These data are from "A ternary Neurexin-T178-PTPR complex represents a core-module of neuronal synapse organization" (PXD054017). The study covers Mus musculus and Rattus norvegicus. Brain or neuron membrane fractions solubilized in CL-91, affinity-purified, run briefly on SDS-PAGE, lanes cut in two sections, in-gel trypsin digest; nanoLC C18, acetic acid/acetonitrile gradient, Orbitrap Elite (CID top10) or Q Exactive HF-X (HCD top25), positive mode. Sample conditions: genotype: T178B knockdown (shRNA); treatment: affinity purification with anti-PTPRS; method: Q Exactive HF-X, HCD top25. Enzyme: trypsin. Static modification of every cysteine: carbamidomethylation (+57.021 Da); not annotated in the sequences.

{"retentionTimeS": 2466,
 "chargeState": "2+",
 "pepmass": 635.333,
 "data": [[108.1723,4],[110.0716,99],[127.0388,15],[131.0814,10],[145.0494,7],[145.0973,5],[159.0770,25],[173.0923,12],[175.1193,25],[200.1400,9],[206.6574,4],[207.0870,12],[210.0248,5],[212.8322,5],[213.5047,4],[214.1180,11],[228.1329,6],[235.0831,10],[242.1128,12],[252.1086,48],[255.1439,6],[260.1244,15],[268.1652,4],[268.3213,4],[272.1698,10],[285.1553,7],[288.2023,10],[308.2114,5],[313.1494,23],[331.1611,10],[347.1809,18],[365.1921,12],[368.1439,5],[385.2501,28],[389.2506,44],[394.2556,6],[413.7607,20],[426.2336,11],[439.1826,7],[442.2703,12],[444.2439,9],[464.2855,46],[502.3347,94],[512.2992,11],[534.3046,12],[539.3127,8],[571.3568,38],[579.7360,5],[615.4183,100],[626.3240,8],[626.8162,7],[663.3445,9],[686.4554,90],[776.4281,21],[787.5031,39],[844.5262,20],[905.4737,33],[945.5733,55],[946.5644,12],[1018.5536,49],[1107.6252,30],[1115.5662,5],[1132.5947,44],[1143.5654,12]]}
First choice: HNIEIEYVPR (confidence 99%)
Formula: C57H88N16O17
Monoisotopic mass: 1268.6513 Da
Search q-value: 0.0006
Measured neutral mass: 1268.651 Da
Order not fixed by the main ion series: Y7-V8
Assigned peaks:
m/z 175.12: y1
m/z 272.17: y2
m/z 534.30: y4
m/z 663.34: y5
m/z 776.43: y6
m/z 905.47: y7
m/z 1018.55: y8
m/z 1132.59: y9
m/z 252.11: b2
m/z 365.19: b3
m/z 255.14: y2-NH3
m/z 1115.57: y9-NH3
m/z 235.08: b2-NH3
m/z 347.18: b3-H2O
m/z 626.32: parent-H2O 2+
m/z 626.82: parent-NH3 2+
m/z 110.07: Imm-H